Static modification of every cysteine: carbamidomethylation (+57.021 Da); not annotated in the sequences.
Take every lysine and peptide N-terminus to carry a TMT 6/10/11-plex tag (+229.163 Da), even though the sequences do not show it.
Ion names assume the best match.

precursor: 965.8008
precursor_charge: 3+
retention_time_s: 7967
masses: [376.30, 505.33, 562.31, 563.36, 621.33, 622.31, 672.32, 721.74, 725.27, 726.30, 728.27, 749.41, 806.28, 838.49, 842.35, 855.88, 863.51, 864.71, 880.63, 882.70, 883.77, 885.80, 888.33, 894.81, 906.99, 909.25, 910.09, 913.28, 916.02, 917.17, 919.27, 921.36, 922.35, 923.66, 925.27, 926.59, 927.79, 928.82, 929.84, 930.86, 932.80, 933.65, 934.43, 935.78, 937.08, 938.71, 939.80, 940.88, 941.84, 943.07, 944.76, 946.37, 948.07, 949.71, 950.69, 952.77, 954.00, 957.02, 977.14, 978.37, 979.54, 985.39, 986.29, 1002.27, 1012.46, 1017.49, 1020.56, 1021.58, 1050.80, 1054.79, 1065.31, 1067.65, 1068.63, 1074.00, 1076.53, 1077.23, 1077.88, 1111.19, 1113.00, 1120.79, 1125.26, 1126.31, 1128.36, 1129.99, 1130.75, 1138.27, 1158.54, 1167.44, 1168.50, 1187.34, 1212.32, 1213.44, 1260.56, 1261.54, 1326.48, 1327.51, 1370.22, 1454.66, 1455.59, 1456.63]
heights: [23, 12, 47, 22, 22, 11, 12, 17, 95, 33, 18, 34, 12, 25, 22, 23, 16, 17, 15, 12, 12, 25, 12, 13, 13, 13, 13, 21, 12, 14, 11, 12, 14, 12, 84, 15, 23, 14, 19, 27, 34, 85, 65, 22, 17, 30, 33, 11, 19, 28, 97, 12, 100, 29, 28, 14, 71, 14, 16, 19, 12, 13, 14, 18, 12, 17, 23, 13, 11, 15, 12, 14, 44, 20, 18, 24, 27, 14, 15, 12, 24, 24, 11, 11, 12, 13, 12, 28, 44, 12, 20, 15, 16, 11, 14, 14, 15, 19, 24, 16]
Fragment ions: 376.30 -> y1, 505.33 -> y2, 562.31 -> y3, 725.27 -> y4, 838.49 -> y5, 925.27 -> y6, 1168.50 -> y9, 842.35 -> y14++, 885.80 -> y15++, 1074.00 -> y19++, 1138.27 -> y20++, 621.33 -> b3, 749.41 -> b4, 806.28 -> b5, 863.51 -> b6, 978.37 -> b7, 1454.66 -> b11, 921.36 -> b16++, 1167.44 -> b20++, 1260.56 -> b22++ or y22++, 1326.48 -> b10 or y11, 563.36 -> y3 isotope, 622.31 -> b3 isotope, 726.30 -> y4 isotope, 979.54 -> b7 isotope
Leading candidate: FMIQGGDFSNQN[+0.9840]GTGGESIYGEK
Confidence in the match: weak
Could also be: FMIQGGDFSN[+0.9840]QNGTGGESIYGEK, very weak
The peaks do not settle the modification site.
Precursor neutral mass: 2894.381 Da

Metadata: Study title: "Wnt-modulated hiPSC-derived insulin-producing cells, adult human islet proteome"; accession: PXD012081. Derived from Homo sapiens. The proteins had been digested by trypsin. Spectra were recorded on Orbitrap Fusion using CID fragmentation. Expect fragment mass errors of up to 0.5 m/z.